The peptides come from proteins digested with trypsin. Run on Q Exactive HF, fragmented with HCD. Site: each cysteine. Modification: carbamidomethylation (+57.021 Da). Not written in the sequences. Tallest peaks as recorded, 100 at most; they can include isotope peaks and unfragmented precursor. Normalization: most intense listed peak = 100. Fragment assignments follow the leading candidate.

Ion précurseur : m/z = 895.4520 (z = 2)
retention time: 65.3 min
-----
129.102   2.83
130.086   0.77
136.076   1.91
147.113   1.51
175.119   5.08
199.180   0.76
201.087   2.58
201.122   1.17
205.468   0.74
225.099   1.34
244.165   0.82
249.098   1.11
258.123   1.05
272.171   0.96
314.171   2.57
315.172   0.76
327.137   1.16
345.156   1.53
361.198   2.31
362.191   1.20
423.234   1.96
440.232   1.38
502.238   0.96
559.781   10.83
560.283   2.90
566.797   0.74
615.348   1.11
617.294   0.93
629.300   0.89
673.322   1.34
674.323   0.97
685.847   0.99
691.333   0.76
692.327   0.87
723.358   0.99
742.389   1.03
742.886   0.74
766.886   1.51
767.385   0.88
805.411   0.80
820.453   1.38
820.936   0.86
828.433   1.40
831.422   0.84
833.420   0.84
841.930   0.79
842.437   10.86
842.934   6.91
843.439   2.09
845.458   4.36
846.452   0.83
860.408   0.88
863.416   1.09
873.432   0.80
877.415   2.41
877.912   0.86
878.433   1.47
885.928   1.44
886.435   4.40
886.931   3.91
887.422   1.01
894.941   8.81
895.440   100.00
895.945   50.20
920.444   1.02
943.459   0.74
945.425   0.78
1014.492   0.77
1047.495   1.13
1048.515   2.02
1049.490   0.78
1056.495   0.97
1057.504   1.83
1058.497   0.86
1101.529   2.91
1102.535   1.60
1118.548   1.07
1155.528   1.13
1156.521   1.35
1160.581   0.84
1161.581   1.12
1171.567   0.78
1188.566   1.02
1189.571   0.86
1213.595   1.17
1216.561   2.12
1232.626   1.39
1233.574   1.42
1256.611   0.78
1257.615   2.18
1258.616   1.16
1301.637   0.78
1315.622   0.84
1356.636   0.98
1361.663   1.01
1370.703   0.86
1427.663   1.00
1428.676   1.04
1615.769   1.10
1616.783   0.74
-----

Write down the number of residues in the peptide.
Its length is 16 residues.

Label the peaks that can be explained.
y1 +R 175.119, y7 845.458, y10 +SAD 1118.548, y10++ 559.781, y11 +D 1233.574, y11++ 617.294, y14++ +SLV 766.886, b2 +AW 258.123, b3 +S 345.156, b9 945.425, b15 1615.769, y7-NH3 828.433, y8-NH3 943.459, y9-NH3 1014.492, y10-NH3 1101.529, y11-NH3 1216.561, y12-NH3 1315.622, b4-H2O 440.232, parent-H2O++ 886.435, parent++ 895.440, int. EAI 314.171, int. EAI iso1 315.172, y10++ iso1 560.283, y14++ iso1 767.385, parent-H2O++ iso1 886.931, parent++ iso1 895.945, y10-NH3 iso1 1102.535, b15 iso1 1616.783

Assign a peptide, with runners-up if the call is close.
AWSLVDSADNSEAIRR, 0.99